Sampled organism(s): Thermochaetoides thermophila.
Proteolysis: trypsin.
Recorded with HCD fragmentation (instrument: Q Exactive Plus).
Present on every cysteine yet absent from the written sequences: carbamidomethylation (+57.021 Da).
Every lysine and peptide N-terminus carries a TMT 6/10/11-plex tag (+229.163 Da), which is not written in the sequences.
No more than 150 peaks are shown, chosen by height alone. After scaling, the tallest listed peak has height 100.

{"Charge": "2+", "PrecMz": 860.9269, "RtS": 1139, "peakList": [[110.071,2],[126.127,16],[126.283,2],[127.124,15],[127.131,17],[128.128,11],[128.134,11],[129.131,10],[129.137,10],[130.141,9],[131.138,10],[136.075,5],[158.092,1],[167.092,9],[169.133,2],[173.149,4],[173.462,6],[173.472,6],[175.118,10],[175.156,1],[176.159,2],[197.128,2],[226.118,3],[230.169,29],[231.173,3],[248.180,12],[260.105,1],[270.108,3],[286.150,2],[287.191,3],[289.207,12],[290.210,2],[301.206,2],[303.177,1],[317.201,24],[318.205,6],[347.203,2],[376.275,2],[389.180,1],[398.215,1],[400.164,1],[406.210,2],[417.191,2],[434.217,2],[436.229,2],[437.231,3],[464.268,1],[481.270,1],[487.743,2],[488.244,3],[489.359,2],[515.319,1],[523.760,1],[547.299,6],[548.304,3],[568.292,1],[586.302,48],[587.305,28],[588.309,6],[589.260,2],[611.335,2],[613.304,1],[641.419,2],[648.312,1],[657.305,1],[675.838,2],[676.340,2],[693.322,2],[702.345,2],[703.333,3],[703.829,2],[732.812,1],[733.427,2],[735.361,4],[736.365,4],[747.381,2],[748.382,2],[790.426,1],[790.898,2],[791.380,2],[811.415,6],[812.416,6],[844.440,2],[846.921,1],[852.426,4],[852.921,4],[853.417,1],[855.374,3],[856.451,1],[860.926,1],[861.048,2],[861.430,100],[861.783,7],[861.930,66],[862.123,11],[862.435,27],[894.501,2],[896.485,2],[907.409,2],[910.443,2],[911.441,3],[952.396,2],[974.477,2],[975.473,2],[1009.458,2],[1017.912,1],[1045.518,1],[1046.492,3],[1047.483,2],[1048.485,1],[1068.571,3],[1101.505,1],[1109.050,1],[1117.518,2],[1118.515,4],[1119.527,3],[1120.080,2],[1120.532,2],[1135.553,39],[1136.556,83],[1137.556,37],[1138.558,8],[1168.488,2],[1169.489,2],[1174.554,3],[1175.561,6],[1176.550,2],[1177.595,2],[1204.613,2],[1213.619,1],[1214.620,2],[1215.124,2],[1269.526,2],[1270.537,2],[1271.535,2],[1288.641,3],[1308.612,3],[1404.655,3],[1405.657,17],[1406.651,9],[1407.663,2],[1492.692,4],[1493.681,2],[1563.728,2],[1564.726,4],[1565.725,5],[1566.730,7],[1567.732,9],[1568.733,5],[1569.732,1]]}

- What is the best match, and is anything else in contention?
  * SPGDPQYAEIMQR [very high, 99%]

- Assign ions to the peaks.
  {"126.13": "reporter", "127.12": "reporter", "127.13": "reporter", "128.13": "reporter", "128.13": "reporter", "129.13": "reporter", "129.14": "reporter", "130.14": "reporter", "131.14": "reporter", "136.08": "immonium Y", "158.09": "y1-NH3", "175.12": "y1", "230.17": "intact tag", "231.17": "intact tag+i", "270.11": "PGD internal", "286.15": "y2-NH3", "289.21": "a1", "290.21": "a1+i", "303.18": "y2", "317.20": "b1", "318.21": "b1+i", "389.18": "PQY internal", "417.19": "y3-NH3", "434.22": "y3", "547.30": "y4", "548.30": "y4+i", "568.29": "b4-H2O", "586.30": "b4", "587.31": "b4+i", "588.31": "b4+2i", "589.26": "PQYAE internal", "676.34": "y5", "702.35": "PQYAEI internal", "747.38": "y6", "811.42": "b6", "812.42": "b6+i", "860.93": "p^2", "910.44": "y7", "974.48": "b7", "975.47": "b7+i", "1045.52": "b8", "1135.55": "y9", "1174.55": "b9", "1404.66": "y12"}